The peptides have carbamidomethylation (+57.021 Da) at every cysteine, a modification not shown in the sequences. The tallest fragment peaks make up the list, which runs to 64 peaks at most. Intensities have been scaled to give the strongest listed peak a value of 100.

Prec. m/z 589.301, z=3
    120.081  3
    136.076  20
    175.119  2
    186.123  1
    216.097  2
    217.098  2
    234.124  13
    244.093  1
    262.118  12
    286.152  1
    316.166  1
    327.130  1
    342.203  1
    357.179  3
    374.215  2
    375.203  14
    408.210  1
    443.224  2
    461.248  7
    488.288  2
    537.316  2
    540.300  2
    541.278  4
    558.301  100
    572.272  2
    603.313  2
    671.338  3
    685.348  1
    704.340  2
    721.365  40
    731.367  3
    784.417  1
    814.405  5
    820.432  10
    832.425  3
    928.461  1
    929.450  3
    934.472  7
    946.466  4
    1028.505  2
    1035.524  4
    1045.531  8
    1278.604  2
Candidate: NFILDQTNVYPSAQR - firm
Modified residues: none
Formula: C78H120N22O25
Calculated monoisotopic mass: 1764.8795 Da
Intensity explained: 93%
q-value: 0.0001
Measured neutral mass: 1764.881 Da
Order taken from the database: N1-F2, A13-Q14
Matched peaks: 120.081 immonium F, 136.076 immonium Y, 175.119 y1+, 216.097 int TN, 234.124 a2+, 244.093 int DQ, 262.118 b2+, 286.152 y2-NH3+, 342.203 int ILD, 357.179 int LDQ, 374.215 y3+, 375.203 b3+, 443.224 int QTNV, 461.248 y4+, 488.288 b4+, 541.278 y5-NH3+, 558.301 y5+, 603.313 b5+, 704.340 y6-NH3+, 721.365 y6+, 731.367 b6+, 814.405 b7-H2O+, 820.432 y7+, 832.425 b7+, 928.461 b8-H2O+, 934.472 y8+, 946.466 b8+, 1028.505 b9-NH3+, 1035.524 y9+, 1045.531 b9+, 1278.604 y11+

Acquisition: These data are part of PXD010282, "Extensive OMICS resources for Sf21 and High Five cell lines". Species in the dataset: Spodoptera frugiperda and Trichoplusia ni. Experimental condition: strain: High Five; material: cells; extract: tryptic peptides, high pH reversed-phase prefractionated; method: MaxQuant Andromeda peak list, HCD FTMS. The proteins were cleaved with trypsin. Fragment m/z values are singly charged equivalents where a charge could be assigned, and as recorded otherwise.